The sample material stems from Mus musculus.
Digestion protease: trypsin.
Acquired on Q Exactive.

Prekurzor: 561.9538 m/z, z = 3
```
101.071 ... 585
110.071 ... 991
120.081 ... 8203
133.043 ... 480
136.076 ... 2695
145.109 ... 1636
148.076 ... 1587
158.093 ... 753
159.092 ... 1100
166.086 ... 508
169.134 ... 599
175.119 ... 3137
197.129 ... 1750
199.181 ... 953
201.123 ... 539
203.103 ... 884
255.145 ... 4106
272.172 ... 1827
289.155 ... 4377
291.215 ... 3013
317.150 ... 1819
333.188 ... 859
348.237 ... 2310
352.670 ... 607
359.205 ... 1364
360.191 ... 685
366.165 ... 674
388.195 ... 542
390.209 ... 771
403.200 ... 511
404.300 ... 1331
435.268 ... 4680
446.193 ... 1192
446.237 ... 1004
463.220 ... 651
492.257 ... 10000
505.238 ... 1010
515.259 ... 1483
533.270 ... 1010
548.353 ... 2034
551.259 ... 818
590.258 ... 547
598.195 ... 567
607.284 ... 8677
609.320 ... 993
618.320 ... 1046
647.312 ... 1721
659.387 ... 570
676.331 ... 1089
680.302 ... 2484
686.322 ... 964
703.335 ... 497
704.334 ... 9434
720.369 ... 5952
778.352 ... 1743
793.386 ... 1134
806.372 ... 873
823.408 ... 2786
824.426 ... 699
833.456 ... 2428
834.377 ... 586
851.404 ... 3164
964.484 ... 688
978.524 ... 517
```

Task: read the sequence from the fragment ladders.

Charge 3+ and m/z 561.9538 put the neutral mass of the precursor at 1682.840 Da.

Here is the y series, read from the C-terminus and starting from water plus a proton (19.018):
y1 175.119: +156.101 = R
y2 272.172: +97.053 = P
y4 492.257: +220.085 = possibly G + Y
y5 607.284: +115.027 = D
y6 720.369: +113.085 = L/I
y7 833.456: +113.087 = L/I
From the last y ion up to MH+: 850.39 = a gap, left open

b series, N-terminal end first, starting from the mass of a proton (1.007):
b2 359.205: +358.198 = possibly D + V, after taking off the terminal +144.10
b3 446.237: +87.032 = S
b4 533.270: +87.033 = S
b5 647.312: +114.042 = N
b6 704.334: +57.022 = G
b7 851.404: +147.070 = F
b8 964.484: +113.080 = L/I

The steps fix [358.198 Da]SSNGFLLD[220.085 Da]PR, where a mass stands for residues that they leave open. I and L are not distinguished.

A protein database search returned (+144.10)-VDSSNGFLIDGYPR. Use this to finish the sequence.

Gap 358.198 -> (+144.10)-VD (358.197)
Gap 220.085 -> GY (220.085)
The peptide's calculated mass is 1682.839 Da.

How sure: almost certain, 99%
Identified fragments: 492.257 y4 | 704.334 b6 | 607.284 y5 | 120.081 immonium F | 720.369 y6 | 255.145 y2-NH3 | 851.404 b7 | 175.119 y1 | 823.408 a7 | 136.076 immonium Y | 833.456 y7 | 272.172 y2 | 647.312 b5 | 145.109 whole tag | 515.259 b4-H2O | 359.205 b2 | 533.270 b4 | 446.237 b3 | 686.322 b6-H2O | 158.093 y1-NH3 | 964.484 b8 | 834.377 b7-NH3 | 590.258 y5-NH3 | 703.335 y6-NH3